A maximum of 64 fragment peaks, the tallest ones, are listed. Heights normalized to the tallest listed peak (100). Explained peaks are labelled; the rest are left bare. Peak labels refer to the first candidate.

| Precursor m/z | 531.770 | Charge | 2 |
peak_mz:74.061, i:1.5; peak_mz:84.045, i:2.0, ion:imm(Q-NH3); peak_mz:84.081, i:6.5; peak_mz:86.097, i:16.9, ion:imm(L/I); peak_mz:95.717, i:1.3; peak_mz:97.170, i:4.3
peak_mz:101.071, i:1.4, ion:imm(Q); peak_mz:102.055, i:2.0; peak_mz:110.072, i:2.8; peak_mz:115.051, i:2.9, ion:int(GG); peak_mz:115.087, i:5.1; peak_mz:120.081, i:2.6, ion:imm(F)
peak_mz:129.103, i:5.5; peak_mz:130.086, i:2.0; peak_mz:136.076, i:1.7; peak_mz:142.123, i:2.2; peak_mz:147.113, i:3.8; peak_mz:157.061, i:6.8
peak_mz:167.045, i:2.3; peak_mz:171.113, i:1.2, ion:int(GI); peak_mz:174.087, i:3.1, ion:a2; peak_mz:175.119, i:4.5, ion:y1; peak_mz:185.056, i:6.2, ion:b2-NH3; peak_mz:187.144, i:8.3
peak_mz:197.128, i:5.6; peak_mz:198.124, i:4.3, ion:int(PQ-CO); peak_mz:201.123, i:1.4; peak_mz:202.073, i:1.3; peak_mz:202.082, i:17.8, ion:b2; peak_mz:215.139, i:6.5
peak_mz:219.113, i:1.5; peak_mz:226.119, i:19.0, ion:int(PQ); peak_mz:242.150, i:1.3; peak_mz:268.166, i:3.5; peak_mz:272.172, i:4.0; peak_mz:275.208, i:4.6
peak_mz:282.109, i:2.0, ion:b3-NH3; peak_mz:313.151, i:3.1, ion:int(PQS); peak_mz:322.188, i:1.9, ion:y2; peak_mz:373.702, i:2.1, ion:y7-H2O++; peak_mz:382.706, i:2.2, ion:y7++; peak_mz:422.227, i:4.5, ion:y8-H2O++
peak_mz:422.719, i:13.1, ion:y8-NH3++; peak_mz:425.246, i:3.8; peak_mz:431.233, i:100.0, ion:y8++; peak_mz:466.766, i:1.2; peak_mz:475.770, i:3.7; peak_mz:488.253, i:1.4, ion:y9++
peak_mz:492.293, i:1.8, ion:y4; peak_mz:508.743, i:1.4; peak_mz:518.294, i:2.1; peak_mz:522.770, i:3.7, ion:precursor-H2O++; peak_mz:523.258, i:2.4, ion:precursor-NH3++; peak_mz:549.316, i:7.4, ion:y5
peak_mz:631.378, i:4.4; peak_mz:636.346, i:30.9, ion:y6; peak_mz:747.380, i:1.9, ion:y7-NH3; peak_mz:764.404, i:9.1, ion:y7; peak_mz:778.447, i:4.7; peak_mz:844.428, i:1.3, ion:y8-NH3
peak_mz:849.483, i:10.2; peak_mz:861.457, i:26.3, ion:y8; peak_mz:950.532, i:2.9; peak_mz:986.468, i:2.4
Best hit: SNPQSGGIFR (confident, 99%)
Modifications: none
Theoretical neutral mass: 1061.5254 Da
Explained intensity: 71%
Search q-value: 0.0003
Protein: Eukaryotic translation initiation factor 4G1, isoform B (eIF4G1, A8DZ29)
Residues: 293-302
Neutral mass: 1061.525 Da
Likely co-fragmented peptide: LTAFIQDKK, 2+, precursor 532.31. Ions: y1 147.113, b2 215.139, y2 275.208, y4 518.294, y5 631.378, y6 778.447, y7 849.483, y8 950.532

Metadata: The sample was taken from Drosophila melanogaster. The sample: strain: S2R+; material: cells; genotype: control knockdown (lacZ dsRNA). Proteins were digested with trypsin. Fragmentation by HCD; spectra measured on Q Exactive Plus.